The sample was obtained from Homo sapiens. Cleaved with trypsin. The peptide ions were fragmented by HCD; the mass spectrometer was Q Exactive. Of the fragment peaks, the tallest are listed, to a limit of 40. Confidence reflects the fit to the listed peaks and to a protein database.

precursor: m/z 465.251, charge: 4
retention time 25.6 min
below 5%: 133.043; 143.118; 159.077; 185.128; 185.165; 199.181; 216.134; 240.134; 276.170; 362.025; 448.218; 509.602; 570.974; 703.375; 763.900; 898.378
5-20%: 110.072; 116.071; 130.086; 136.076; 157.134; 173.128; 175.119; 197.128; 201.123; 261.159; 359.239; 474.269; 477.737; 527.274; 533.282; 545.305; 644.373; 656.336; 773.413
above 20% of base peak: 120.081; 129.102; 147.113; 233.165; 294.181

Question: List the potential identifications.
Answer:
#1 FLASKGHSEKEVADAIR [99%]

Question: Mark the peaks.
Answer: 175.119 (y1), 359.239 (y3), 474.269 (y4), 545.305 (y5), 644.373 (y6), 773.413 (y7), 656.336 (y12^2+), 763.900 (y14^2+), 509.602 (y14^3+), 533.282 (y15^3+), 570.974 (y16^3+), 261.159 (b2), 233.165 (a2), 157.134 (LA-CO internal), 159.077 (AS internal), 185.128 (LA internal), 216.134 (SK internal), 110.072 (H immonium), 120.081 (F immonium)

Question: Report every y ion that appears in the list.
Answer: y1, y3, y4, y5, y6, y7, y12, y14, y15 and y16.

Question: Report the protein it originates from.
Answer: 45 kDa calcium-binding protein (SDF4, Q9BRK5), residues 166 to 182.

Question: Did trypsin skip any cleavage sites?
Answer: Yes, 2; the enzyme did not cut after K5 and K10.

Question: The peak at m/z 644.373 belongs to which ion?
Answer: At m/z 644.373 the ion is y6, which denotes the last 6 residues (VADAIR), charge 1+.